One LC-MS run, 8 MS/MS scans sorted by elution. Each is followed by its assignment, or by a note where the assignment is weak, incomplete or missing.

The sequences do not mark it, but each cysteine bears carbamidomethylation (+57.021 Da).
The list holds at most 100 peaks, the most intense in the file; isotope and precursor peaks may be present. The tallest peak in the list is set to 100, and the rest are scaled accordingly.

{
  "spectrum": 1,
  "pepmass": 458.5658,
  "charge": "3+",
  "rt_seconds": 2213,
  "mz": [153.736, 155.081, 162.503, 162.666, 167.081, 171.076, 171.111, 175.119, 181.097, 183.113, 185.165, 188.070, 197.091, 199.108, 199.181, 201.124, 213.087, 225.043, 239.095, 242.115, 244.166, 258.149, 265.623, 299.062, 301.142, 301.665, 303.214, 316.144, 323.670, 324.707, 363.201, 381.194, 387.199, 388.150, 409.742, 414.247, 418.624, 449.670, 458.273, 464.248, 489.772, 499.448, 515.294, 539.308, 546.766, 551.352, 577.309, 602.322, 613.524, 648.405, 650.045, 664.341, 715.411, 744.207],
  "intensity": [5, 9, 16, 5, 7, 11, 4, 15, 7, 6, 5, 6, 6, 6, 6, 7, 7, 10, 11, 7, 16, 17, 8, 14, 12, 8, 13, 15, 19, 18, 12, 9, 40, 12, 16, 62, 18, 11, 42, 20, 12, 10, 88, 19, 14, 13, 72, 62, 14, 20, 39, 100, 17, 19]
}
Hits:
#1 TPVS[Phospho]PPLSPDRK (confidence 0.98)
Chemical formula: C57H97N16O21P
Precursor mass error: +0.3 ppm
Ions assigned:
ion	m/z
a2	171.11
b2-H2O	181.10
b2	199.11
y4^2	258.15
y5^2	301.67
y2	303.21
b5-H3PO4	464.25
y9-H3PO4^2	489.77
y4	515.29
y10-H3PO4^2	539.31
y5	602.32
y6	715.41

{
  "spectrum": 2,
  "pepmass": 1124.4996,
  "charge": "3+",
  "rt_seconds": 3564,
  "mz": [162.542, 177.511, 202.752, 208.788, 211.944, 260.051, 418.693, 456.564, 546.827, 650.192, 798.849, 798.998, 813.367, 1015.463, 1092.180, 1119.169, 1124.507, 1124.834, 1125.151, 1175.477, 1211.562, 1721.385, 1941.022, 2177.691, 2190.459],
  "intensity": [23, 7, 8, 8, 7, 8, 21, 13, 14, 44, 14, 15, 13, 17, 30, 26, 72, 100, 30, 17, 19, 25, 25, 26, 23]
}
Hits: no peptide assigned

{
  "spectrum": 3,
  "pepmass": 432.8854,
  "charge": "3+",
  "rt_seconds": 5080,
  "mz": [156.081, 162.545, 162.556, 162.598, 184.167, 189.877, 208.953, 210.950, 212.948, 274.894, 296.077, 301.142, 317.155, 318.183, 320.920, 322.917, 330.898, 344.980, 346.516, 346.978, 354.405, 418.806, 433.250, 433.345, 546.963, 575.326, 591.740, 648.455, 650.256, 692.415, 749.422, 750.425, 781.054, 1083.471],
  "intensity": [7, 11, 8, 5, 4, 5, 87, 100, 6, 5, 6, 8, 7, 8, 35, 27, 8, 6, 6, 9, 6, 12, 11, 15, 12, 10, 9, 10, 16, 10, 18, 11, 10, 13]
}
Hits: unidentified

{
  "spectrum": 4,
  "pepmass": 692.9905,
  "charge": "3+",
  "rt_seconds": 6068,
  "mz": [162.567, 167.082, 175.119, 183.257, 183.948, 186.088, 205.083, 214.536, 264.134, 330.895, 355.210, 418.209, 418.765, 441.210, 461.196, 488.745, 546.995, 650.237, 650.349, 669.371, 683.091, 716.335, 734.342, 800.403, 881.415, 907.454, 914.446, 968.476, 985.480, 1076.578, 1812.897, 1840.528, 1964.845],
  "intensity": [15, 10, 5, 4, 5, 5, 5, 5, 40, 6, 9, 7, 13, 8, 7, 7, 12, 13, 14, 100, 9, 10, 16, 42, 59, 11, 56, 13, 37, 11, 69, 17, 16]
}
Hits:
#1 S[Phospho]PPGPTNTFLANMGGTVAHK (confidence 0.98)
Chemical formula: C87H138N25O30PS
Precursor mass error: -0.1 ppm
Ions assigned:
ion	m/z
b2-H3PO4	167.08
internal AN	186.09
b3-H3PO4	264.13
y3	355.21
b5-H3PO4	418.21
y7	669.37
b8-H3PO4	734.34
y8	800.40
b9-H3PO4	881.42
y9	914.45
y10	985.48
y18	1812.90

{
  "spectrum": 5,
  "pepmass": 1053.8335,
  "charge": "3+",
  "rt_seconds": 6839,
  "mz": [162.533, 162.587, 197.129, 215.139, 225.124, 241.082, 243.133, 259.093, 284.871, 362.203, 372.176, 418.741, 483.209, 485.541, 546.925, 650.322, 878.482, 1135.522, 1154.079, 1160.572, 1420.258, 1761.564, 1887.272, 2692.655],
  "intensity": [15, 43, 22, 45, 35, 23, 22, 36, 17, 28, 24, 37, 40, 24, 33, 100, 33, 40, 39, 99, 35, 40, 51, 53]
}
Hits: no confident match

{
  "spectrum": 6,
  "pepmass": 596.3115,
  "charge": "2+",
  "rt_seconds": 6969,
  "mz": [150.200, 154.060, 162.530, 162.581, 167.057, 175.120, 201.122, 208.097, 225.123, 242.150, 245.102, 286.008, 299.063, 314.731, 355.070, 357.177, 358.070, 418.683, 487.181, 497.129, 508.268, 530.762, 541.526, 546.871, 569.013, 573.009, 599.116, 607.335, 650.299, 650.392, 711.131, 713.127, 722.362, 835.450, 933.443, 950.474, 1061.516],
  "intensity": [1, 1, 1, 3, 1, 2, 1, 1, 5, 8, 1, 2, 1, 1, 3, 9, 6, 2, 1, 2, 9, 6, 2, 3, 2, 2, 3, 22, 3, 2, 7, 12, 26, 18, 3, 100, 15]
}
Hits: no reliable match

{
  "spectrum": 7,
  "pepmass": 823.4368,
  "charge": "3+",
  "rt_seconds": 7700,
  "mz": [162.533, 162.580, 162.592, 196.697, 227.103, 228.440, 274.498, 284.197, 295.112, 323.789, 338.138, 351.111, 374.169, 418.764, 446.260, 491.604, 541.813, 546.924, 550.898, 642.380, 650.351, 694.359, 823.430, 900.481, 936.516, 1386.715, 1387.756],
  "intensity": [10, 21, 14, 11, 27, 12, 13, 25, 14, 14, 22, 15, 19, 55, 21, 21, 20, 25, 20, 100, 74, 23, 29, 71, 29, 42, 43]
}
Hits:
#1 VALINSVQQEPEFLEEPVVAEK (confidence 0.60)
#2 another sequence or form (confidence 0.40)
Ions assigned:
ion	m/z
b3	284.20
internal PEF	374.17
y4	446.26
y6	642.38
parent^3	823.43
y8	900.48
b9-NH3	936.52
y12	1386.72

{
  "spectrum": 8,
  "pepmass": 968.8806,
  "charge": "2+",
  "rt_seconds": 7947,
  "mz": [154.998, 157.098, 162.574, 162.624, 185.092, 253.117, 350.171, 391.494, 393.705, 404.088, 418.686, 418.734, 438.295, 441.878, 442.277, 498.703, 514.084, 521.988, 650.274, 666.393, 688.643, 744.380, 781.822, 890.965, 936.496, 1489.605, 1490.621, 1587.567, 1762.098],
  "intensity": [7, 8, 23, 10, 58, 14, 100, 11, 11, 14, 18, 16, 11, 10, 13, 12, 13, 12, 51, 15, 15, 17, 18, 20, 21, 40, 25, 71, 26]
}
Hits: no reliable match

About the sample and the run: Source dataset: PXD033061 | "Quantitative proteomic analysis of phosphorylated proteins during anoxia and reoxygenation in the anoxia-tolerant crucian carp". The sample originates from Carassius carassius. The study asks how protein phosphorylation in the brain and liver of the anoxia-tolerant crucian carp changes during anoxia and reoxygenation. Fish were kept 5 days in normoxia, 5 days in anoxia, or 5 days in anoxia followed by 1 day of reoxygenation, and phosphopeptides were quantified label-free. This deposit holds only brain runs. The protease used was trypsin. What were the spectra measured on? Q Exactive.